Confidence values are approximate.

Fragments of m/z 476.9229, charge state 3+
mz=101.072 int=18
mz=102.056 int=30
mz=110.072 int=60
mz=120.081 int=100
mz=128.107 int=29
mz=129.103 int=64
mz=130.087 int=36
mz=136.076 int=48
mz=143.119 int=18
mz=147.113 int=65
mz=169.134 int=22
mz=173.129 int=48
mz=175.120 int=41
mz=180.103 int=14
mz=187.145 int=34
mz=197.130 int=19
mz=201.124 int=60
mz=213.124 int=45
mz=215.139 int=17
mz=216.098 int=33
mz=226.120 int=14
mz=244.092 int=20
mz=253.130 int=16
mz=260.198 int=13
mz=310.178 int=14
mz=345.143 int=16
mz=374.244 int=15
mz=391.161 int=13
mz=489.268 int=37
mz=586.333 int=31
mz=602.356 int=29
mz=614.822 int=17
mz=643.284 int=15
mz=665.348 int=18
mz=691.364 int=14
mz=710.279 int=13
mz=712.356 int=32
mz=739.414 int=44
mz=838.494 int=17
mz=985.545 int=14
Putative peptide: VTNEFVHIN(+0.98)NLK, probability 90%; alternatively VTNEFVHINN(+0.98)LK, probability 10%
Positional isomers that this scan does not fully resolve.
Modifications: deamidation on N9 | Formula: C64H101N17O20 | Share of listed intensity explained: 61% | Cleavages seen: 9 of 11 | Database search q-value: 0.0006 | Residues the ladder does not order: N3-E4, F5-V6
Marked peaks, assuming the first:
  120.081 F immonium
  147.113 y1
  129.103 y1-H2O
  110.072 H immonium
  201.124 b2
  173.129 a2
  739.414 y6
  489.268 y4
  130.087 y1-NH3
  216.098 TN internal
  102.056 E immonium
  602.356 y5
  244.092 NE internal
  665.348 y11^2
  614.822 y10^2
  345.143 TNE internal
  374.244 y3
  985.545 y8
  260.198 y2
  391.161 NEF internal

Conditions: Sample from Homo sapiens. The protease used was trypsin. Instrument = Q Exactive HF; fragmentation = HCD.